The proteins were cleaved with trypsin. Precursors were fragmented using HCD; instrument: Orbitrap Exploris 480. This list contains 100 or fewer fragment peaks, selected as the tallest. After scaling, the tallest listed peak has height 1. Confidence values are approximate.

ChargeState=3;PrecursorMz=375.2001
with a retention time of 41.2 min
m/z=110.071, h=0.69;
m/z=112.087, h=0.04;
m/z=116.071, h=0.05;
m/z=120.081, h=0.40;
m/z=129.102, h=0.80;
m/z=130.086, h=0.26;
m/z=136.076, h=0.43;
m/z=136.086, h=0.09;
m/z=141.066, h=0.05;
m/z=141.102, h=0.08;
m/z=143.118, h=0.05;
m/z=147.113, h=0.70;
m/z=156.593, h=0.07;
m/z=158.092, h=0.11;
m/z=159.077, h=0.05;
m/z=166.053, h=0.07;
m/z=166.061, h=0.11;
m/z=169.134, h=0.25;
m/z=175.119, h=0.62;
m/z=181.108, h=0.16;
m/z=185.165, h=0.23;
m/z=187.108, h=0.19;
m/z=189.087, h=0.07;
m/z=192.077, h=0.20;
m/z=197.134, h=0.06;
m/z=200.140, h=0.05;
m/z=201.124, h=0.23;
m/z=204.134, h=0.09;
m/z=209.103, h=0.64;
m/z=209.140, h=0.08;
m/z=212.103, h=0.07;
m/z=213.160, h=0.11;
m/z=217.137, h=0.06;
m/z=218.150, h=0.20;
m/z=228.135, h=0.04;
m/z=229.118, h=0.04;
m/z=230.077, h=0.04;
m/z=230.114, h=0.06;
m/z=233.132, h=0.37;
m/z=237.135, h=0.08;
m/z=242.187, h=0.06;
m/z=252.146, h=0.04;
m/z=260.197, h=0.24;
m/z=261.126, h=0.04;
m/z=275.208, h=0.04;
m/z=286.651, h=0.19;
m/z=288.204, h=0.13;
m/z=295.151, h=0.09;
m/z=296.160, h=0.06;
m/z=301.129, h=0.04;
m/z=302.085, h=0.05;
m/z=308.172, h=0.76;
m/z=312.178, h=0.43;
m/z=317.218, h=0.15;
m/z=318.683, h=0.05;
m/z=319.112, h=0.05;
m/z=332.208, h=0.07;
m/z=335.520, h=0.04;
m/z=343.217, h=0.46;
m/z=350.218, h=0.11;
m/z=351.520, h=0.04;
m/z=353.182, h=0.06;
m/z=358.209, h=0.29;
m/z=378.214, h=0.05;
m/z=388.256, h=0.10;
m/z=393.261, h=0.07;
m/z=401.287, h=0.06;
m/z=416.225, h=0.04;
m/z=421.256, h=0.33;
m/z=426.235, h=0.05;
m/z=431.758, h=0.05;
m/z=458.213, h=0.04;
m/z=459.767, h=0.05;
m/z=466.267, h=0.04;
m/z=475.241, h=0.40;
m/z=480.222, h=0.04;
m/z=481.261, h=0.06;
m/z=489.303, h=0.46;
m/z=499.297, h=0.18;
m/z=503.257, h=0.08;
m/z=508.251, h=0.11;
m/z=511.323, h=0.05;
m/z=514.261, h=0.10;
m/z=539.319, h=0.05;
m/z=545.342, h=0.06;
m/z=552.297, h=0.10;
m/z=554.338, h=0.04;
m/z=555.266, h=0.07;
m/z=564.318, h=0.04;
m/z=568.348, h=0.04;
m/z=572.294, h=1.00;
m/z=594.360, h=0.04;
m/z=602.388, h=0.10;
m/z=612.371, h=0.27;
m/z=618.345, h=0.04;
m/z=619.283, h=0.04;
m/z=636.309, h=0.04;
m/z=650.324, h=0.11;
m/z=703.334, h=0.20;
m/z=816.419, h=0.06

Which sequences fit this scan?
* AHVIMPYHR (confidence 99%)

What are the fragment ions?
175.119 is y1 | 312.178 is y2 | 156.593 is y2++ | 475.241 is y3 | 572.294 is y4 | 286.651 is y4++ | 703.334 is y5 | 816.419 is y6 | 351.520 is y8+++ | 209.103 is b2 | 308.172 is b3 | 421.256 is b4 | 552.297 is b5 | 158.092 is y1-NH3 | 295.151 is y2-NH3 | 458.213 is y3-NH3 | 555.266 is y4-NH3 | 181.108 is a2 | 393.261 is a4 | 350.218 is internal HVI | 481.261 is internal HVIM | 110.071 is H immonium | 112.087 is R-NH3 immonium | 136.076 is Y immonium